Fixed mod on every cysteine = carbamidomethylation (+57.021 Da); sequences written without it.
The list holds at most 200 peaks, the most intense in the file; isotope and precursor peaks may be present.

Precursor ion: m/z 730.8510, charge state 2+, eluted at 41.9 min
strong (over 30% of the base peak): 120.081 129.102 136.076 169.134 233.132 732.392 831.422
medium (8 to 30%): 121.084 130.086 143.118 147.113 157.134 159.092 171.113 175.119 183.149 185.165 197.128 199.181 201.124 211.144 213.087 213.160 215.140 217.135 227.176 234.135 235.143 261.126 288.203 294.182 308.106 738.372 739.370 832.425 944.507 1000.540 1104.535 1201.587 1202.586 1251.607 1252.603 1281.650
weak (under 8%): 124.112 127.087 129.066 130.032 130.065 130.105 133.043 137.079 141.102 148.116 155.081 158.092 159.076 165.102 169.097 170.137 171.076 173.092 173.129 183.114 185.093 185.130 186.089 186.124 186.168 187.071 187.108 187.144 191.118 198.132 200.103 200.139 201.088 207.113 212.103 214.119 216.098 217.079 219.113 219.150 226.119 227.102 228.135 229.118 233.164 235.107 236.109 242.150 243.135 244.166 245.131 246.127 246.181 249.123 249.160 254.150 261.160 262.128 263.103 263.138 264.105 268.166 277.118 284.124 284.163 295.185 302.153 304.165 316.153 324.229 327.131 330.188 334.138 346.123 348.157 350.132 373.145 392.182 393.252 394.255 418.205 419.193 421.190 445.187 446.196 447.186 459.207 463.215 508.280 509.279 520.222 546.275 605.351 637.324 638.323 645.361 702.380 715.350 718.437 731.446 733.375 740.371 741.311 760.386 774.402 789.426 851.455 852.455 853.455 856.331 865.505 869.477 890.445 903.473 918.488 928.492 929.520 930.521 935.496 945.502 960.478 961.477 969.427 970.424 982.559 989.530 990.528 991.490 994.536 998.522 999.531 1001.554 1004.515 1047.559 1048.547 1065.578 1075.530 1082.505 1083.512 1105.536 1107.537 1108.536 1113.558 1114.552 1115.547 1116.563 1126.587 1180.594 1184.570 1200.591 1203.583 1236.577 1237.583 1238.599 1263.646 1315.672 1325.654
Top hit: M(ox)LSDFLTEDVFK 99%
Chemical formula: C66H101N13O22S; Calculated monoisotopic mass: 1459.6905 Da; Error: -2.1 ppm
Annotated peaks: {"147.113": "y1", "294.182": "y2", "393.252": "y3", "508.280": "y4", "637.324": "y5", "738.372": "y6", "851.455": "y7", "998.522": "y8", "1113.558": "y9", "1200.591": "y10", "261.126": "b2", "348.157": "b3", "129.102": "y1-H2O", "130.086": "y1-NH3", "197.128": "b2-CH4SO", "284.163": "b3-CH4SO", "760.386": "b7-CH4SO", "233.132": "a2", "316.153": "internal LSD", "346.123": "internal TED", "120.081": "immonium F", "121.084": "immonium F M+1", "148.116": "y1 M+1", "198.132": "b2-CH4SO M+1", "234.135": "a2 M+1", "262.128": "b2 M+1", "295.185": "y2 M+1", "509.279": "y4 M+1"}

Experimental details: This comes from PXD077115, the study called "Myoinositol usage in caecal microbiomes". The sample material stems from Gallus gallus. The study asks how gut bacteria of laying hens use myo-inositol, using anaerobic enrichment cultures from ileal and caecal digesta of three hens grown in minimal medium without myo-inositol, with unlabelled myo-inositol or with 13C-labelled myo-inositol. Cultures were sampled over a 36 h time course for metaproteomics with protein stable-isotope probing and 13C-NMR metabolomics. Culture cell pellets washed in PBS, lysed in SDS buffer, SDS-PAGE with in-gel trypsin digestion, C18 stage-tip cleanup; label-free LC-MS/MS on Orbitrap; protein-SIP analysis with Sipros4. Experimental condition: material: enrichment culture cell pellet from caecal digesta; treatment: 13C-labelled myo-inositol, 1 mM; dose: 1 mM; time: 8 hour incubation; medium: anaerobic minimal medium, 39 °C. Digestion protease: trypsin. These are HCD spectra acquired on Q Exactive HF.